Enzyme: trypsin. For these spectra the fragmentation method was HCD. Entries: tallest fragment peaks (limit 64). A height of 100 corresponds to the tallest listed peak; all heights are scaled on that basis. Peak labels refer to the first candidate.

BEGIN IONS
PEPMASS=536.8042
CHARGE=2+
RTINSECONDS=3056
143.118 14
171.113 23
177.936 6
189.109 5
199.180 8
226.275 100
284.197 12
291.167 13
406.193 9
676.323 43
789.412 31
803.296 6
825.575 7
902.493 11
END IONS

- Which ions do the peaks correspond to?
  143.118 -> a2 | 171.113 -> b2 | 284.197 -> b3 | 291.167 -> y3 | 406.193 -> y4 | 676.323 -> y7 | 789.412 -> y8 | 902.493 -> y9

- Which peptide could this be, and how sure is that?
  VAIIGNVDSGK 99%

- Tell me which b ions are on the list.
  b2 and b3.

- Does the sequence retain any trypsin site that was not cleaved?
  Zero missed sites.

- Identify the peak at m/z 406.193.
  m/z 406.193 = y4; the last 4 residues (DSGK), charge 1+.

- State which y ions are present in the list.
  y3, y4, y7, y8 and y9.